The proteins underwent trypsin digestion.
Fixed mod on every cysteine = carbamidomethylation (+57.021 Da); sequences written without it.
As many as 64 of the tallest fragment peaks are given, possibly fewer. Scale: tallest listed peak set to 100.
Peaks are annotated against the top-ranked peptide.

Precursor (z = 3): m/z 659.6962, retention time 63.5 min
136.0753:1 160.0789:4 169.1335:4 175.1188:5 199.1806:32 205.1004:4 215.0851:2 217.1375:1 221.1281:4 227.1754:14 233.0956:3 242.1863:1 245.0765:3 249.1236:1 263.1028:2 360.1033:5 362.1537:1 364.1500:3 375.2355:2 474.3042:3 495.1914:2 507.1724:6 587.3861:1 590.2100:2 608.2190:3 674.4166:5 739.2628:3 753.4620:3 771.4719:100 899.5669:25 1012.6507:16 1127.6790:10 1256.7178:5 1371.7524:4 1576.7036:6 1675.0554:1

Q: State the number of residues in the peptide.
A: 17 residues long.

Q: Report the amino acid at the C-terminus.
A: Residue: arginine (R).

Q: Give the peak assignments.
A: y1 +R 175.12; y3 +TV 375.24; y4 +V 474.30; y5 +L 587.39; y6 +S 674.42; y7 +P 771.47; y8 +K 899.57; y9 +L 1012.65; y10 +D 1127.68; y11 +E 1256.72; y12 +D 1371.75; b2 +LL 227.18; y7-H2O 753.46; a2 199.18; int(MT-CO) 205.10; int(MT-H2O) 215.09; int(TF-CO) 221.13; int(MT) 233.10; int(LK) 242.19; int(DE) 245.08; int(TF) 249.12; int(FD) 263.10; int(DED) 360.10; int(TFD) 364.15; int(MTFD) 495.19; int(FDED) 507.17

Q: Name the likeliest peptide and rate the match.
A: LLMTFDEDLKPSLVTVR
Reliability: 99%

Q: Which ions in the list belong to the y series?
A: y1, y3, y4, y5, y6, y7, y8, y9, y10, y11 and y12.

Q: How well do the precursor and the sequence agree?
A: Theoretical m/z 659.6957; mass error +0.8 ppm.